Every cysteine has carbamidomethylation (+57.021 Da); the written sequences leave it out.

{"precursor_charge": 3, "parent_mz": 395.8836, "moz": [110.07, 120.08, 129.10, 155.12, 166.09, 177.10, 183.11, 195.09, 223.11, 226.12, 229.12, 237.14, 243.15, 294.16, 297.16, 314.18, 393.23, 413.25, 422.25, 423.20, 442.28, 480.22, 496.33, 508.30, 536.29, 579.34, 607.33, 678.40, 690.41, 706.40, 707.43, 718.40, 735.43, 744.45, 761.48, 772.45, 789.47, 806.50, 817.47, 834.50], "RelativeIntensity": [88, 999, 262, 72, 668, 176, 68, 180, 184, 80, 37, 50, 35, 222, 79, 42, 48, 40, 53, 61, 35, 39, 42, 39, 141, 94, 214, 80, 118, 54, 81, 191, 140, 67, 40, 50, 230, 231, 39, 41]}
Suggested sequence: KANKVGHVEGF, almost certain
Modified residues: none
Monoisotopic mass: 1184.6302 Da
Precursor mass error: -1.0 ppm
Backbone bonds with an ion: 6 of 10
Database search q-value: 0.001
Source protein: Dihydrolipoyl dehydrogenase, mitochondrial (dld-1, O17953)
Location: 129-139
Fragment matches:
m/z 110.07: imm H
m/z 120.08: imm F
m/z 166.09: y1
m/z 183.11: b2-NH3
m/z 195.09: internal GH
m/z 223.11: y2
m/z 229.12: internal VE
m/z 237.14: internal HV
m/z 243.15: internal NK
m/z 294.16: internal VGH
m/z 297.16: b3-NH3
m/z 314.18: b3
m/z 393.23: internal VGHV
m/z 413.25: internal ANKV
m/z 422.25: internal KVGH
m/z 423.20: internal GHVE
m/z 442.28: b4
m/z 707.43: a7
m/z 718.40: b7-NH3
m/z 735.43: b7
m/z 806.50: a8
m/z 817.47: b8-NH3
m/z 834.50: b8

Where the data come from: This one is from Caenorhabditis elegans. Meiotic nuclei isolated from young adults; anti-HA immunoprecipitation of SYP-4::HA, SDS-PAGE, in-gel trypsin or chymotrypsin digestion; nanoLC C18 (HSS T3) coupled to Orbitrap Fusion Lumos, positive mode, data-dependent MS/MS; Mascot search with phospho (STY). Sample conditions: strain: syp-4::ha(ie29); gfp::cosa-1(meIs8); genotype: HA-tagged SYP-4, GFP-tagged COSA-1; material: meiotic nuclei from germline; time: young adult (48 hours after L1); medium: peptone-enriched nematode growth medium with E. coli OP50; treatment: bait: anti-HA antibody (SYP-4::HA); extract: anti-HA immunoprecipitation, in-gel digestion. Enzyme used for proteolysis: chymotrypsin.